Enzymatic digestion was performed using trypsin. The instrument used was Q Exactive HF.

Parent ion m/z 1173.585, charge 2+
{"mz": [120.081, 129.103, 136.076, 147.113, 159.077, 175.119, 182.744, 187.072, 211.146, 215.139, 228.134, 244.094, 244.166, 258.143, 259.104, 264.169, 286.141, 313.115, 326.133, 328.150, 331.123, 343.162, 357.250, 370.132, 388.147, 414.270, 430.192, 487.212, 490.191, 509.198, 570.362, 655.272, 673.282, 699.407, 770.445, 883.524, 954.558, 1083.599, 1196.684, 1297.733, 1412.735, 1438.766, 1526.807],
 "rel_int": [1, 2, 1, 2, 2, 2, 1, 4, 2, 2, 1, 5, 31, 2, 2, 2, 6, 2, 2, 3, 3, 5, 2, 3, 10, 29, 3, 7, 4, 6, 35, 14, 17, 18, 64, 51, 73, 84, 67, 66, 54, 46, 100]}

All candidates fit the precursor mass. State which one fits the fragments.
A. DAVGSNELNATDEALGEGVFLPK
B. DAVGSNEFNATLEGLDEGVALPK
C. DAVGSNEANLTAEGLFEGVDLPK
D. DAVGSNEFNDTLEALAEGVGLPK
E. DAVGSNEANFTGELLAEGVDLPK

It is D, DAVGSNEFNDTLEALAEGVGLPK.

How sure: secure, 99%
Peak assignments:
147.11: y1
244.17: y2
357.25: y3
414.27: y4
570.36: y6
699.41: y7
770.45: y8
883.52: y9
954.56: y10
1083.60: y11
1196.68: y12
1297.73: y13
1526.81: y15
187.07: b2
286.14: b3
343.16: b4
430.19: b5
673.28: b7
129.10: y1-H2O
655.27: b7-H2O
159.08: a2
258.14: a3
211.15: internal-LP
215.14: internal-TL
228.13: internal-AVG
244.09: internal-NE
259.10: internal-GSN
313.12: internal-SNE-H2O
331.12: internal-SNE
388.15: internal-GSNE
120.08: imm(F)